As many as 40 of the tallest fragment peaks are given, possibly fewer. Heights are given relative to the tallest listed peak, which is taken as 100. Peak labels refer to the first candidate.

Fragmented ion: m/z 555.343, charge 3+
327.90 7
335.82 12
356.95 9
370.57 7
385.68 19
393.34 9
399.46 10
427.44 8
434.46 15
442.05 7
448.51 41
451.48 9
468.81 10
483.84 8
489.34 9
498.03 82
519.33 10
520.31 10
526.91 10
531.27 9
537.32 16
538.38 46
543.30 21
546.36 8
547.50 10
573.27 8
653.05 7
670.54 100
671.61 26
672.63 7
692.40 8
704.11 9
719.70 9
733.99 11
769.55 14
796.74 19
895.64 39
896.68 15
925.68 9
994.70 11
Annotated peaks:
573.27	y4
670.54	y5 +P
335.82	y5++
769.55	y6 +V
925.68	y8 +GV
370.57	b6++
895.64	b8 +GV
448.51	b8++
994.70	b9 +V
498.03	b9++
546.36	b10++ +P
427.44	y3-NH3
671.61	y5 isotope
896.68	b8 isotope
Best hit: LRLWAVGVVPELRR
Chance of being right: 90%
Monoisotopic mass: 1663.0046 Da
Matched intensity: 55%
Backbone bonds with an ion: 4 of 13
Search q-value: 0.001
Stretches of unproven order: L1-V6, G7-V8, E11-R14

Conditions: Protein digestion was performed with trypsin. Fragment m/z values are accurate only to about 0.5.